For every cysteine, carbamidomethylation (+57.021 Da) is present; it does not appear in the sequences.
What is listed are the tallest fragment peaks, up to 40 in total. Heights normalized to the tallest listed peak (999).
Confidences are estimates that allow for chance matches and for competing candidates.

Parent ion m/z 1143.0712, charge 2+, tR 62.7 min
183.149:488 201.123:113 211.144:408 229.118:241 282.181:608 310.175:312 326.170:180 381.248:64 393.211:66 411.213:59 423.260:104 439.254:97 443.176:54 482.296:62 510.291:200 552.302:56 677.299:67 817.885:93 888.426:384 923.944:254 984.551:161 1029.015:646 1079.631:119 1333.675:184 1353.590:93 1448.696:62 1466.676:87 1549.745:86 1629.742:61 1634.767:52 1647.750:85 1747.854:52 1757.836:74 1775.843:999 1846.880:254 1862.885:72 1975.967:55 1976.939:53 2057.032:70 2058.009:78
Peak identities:
183.149  internal PI-CO
201.123  a2
211.144  internal PI
229.118  b2
282.181  internal PIA
310.175  y2
326.170  b3
423.260  y3
439.254  b4
443.176  internal PETD
482.296  a5
510.291  b5
552.302  y4
888.426  y14++
923.944  y15++
984.551  y7
1029.015  y17++
1333.675  y10
1448.696  y11
1549.745  y12
1757.836  y14-H2O
1775.843  y14
1846.880  y15
1862.885  b16
1975.967  b17
2057.032  y17
Putative peptide: VEPIAPETDAYDRLYEIYK, probability 0.99
Mods: none; Theoretical neutral mass: 2284.1263 Da; Error: +0.7 ppm; Share of listed intensity explained: 86%; Backbone bonds with an ion: 11 of 18; From protein: Xylulose kinase (xylB, Q2RGW8); Position in protein: 473-491; Neutral mass: 2284.128 Da; Order not shown by the fragments: V1-E2, P6-E7, A10-D12, R13-Y15, Y18-K19

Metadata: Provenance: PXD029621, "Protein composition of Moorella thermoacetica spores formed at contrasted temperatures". The sample was obtained from Moorella thermoacetica ATCC 39073. Recorded for this sample: strain: ATCC 39073; material: spores; treatment: sporulation at 55 °C; medium: meat liver agar; extract: total spore protein extract. The proteins were cleaved with trypsin. Precursors were fragmented using HCD; instrument: Exactive Plus.